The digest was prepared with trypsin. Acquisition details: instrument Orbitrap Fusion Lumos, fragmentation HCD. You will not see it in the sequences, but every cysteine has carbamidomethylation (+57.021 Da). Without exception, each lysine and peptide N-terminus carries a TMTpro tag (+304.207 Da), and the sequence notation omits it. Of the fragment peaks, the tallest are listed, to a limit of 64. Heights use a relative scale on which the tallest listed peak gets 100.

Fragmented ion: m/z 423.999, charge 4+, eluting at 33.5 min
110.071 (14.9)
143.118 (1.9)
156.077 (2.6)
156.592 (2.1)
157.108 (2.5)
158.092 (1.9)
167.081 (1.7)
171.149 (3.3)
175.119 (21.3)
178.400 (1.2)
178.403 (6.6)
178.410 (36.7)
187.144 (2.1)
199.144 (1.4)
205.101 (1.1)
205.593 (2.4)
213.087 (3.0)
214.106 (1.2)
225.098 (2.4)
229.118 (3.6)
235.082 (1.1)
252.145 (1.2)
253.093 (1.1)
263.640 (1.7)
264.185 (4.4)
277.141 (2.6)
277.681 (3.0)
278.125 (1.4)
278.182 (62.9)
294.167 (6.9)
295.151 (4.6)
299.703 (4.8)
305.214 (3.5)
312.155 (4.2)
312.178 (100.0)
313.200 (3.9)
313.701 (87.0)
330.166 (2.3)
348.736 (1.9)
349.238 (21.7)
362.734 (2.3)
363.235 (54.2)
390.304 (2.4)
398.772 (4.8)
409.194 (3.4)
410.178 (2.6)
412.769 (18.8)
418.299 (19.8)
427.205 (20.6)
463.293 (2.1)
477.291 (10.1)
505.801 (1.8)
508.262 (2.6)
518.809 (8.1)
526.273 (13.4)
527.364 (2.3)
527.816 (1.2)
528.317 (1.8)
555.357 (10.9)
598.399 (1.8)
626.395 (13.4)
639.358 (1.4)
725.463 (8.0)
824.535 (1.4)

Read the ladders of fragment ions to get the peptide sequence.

From precursor m/z 423.999 and charge 4+, the neutral mass comes to 1691.967 Da.

y series (read from the C-terminus; start 19.018, water plus a proton):
y1 175.119: +156.101 = R
y2 312.178: +137.059 = H
y3 427.205: +115.027 = perhaps D
y4 526.273: +99.068 = V
y5 639.358: +113.085 = L/I
Spacing between the final y ion and MH+: 1053.62 = a gap of unknown composition

Starting from a proton (1.007), the b series reads from the N-terminus:
b1 418.299: +417.292 = L/I with the terminal +304.21
b2 555.357: +137.058 = H
b3 626.395: +71.038 = A
b4 725.463: +99.068 = V
b5 824.535: +99.072 = V

Between the cleavages of b 824.535 and y 639.358, by the precursor mass: 230.09 = a gap consistent with E + T

Result: LHAVV{230.09}LV{115.027}HR, incomplete where a mass is shown. Each L may be isoleucine.

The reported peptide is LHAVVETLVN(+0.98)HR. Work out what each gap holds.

230.09: ET, 230.090 by calculation
115.027: N(+0.98), 115.027 by calculation
Calculated mass 1691.964 Da; observed 1691.967 Da.

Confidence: 0.99
Peak assignments:
imm. H 110.071
y2²⁺ 156.592
y1-H2O 157.108
y1-NH3 158.092
int VV-CO 171.149
y1 175.119
int VV 199.144
y3-NH3²⁺ 205.593
y3²⁺ 214.106
int N(+0.98)H-CO 225.098
int VE 229.118
int N(+0.98)H 253.093
y4²⁺ 263.640
b2²⁺ 278.182
y2-H2O 294.167
y2-NH3 295.151
intact tag 305.214
int VET-H2O 312.155
y2 312.178
b3²⁺ 313.701
int VET 330.166
b4²⁺ 363.235
a1 390.304
y3-H2O 409.194
y3-NH3 410.178
b5²⁺ 412.769
b1 418.299
y3 427.205
b6²⁺ 477.291
y4-H2O 508.262
b7-H2O²⁺ 518.809
y4 526.273
a2 527.364
b7²⁺ 527.816
b2 555.357
a3 598.399
b3 626.395
y5 639.358
b4 725.463
b5 824.535